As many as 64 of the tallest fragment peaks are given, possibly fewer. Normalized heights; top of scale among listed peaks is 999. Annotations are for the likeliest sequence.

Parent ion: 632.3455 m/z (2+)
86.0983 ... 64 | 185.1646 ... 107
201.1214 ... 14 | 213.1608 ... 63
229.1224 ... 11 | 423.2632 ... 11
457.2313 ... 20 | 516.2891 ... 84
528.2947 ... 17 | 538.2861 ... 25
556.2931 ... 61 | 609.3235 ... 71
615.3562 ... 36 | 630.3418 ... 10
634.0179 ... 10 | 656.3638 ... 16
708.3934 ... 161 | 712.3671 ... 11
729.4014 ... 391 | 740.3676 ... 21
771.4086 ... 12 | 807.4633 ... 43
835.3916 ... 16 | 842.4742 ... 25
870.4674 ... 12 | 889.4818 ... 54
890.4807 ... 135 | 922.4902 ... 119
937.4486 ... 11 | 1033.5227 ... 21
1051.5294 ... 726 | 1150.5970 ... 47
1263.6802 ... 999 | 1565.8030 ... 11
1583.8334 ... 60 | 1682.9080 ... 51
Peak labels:
  423.2632 y3
  538.2861 y4
  609.3235 y5
  708.3934 y6
  807.4633 y7
  922.4902 y8
  1051.5294 y9
  1150.5970 y10
  213.1608 b2
  457.2313 b4
  556.2931 b5
  1033.5227 y9-H2O
  185.1646 a2
  1263.6802 prec
  86.0983 imm L/I
Rank 1: LVEDVVADYLK
How sure: 0.99
Could also be: none
Chemical formula: C58H94N12O19 | Error: +0.5 ppm | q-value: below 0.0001 | Measured neutral mass: 1262.676 Da | Order not shown by the fragments: Y9-K11

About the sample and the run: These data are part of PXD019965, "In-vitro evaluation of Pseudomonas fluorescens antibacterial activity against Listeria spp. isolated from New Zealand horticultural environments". Sample source (organism): Pseudomonas fluorescens. Recorded for this sample: material: cells; medium: BHI broth; time: 24 h growth; extract: whole-cell lysate, tryptic digest. Digestion of the proteins employed trypsin. The data come from TripleTOF 6600.